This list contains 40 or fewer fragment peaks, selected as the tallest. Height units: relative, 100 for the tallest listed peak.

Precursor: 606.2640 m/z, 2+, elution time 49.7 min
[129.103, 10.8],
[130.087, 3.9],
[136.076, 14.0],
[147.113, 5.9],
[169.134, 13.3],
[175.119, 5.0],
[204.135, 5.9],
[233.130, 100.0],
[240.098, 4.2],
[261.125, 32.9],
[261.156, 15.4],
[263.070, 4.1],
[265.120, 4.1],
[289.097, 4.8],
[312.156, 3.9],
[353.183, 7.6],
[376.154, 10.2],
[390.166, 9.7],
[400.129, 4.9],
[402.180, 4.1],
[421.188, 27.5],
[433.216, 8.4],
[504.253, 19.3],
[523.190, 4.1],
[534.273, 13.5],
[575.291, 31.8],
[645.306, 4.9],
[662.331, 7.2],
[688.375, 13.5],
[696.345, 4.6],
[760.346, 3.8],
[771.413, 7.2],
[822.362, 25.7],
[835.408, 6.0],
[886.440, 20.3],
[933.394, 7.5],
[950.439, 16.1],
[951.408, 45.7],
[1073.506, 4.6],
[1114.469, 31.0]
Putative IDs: {"PYEC[+57.0215]QLC[+57.0215]GGK": "99%"}
Molecular formula: C50H78N14O17S2; Calculated monoisotopic mass: 1210.5111 Da; Bond coverage: 9 of 9; Organism: Homo sapiens; Measured neutral mass: 1210.513 Da; Order taken from the database: none
Fragment annotation:
ion	m/z
y1-H2O	129.103
y1-NH3	130.087
immonium Y	136.076
y1	147.113
y2	204.135
a2	233.130
b2	261.125
y3	261.156
internal C[+57.0215]Q	289.097
b3	390.166
internal C[+57.0215]QL	402.180
y4	421.188
y5	534.273
y6-NH3	645.306
y6	662.331
y7	822.362
y8-H2O	933.394
y8	951.408
y9	1114.469

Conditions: This sample is of Homo sapiens origin. The protein sample was treated with trypsin for digestion. Fragmentation method: HCD.